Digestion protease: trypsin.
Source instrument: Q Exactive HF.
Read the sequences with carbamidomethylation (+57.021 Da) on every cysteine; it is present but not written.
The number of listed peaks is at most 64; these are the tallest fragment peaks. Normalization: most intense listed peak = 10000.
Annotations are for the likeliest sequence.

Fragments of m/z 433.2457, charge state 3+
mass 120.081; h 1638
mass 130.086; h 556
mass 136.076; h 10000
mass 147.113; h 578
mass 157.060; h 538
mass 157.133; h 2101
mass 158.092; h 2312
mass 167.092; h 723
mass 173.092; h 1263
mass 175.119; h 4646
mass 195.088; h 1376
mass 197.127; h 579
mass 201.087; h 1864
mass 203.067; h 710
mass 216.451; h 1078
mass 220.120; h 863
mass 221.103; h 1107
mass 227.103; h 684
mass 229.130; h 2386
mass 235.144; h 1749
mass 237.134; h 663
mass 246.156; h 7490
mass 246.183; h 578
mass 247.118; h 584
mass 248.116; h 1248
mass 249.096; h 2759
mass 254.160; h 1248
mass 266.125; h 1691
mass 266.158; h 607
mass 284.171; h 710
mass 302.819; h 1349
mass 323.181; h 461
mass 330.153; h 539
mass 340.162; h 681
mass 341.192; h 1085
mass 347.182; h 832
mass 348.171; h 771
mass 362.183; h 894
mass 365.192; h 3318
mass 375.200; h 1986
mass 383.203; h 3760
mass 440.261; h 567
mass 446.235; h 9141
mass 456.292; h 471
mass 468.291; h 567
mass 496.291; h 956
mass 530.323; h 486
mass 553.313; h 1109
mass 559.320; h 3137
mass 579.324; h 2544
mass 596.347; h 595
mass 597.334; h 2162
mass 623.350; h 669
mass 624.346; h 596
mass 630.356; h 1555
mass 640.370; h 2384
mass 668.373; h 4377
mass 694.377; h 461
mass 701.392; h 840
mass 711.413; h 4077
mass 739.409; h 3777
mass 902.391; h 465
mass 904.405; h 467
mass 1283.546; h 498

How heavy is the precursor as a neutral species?
1296.715 Da = 3 × (m/z − 1.00728).

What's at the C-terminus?
R = arginine.

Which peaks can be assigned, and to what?
158.09 = y1-NH3, 173.09 = internal TA, 175.12 = y1, 201.09 = internal AE, 227.10 = internal PE, 229.13 = y2-NH3, 237.13 = b2-NH3, 246.16 = y2, 254.16 = b2, 365.19 = b3-H2O, 375.20 = y3, 383.20 = b3, 446.24 = y4, 468.29 = a4, 496.29 = b4, 559.32 = y5, 579.32 = b5-H2O, 597.33 = b5, 630.36 = y6, 668.37 = b6, 701.39 = y7, 711.41 = a7, 739.41 = b7

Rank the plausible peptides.
#1 RPEITAAIAEAR: high

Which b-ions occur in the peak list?
b2, b3, b4, b5, b6 and b7.

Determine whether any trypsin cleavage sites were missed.
No site was missed.

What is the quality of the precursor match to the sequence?
By calculation the m/z is 433.2456, which means an error of +0.2 ppm.

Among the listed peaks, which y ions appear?
y1, y2, y3, y4, y5, y6 and y7.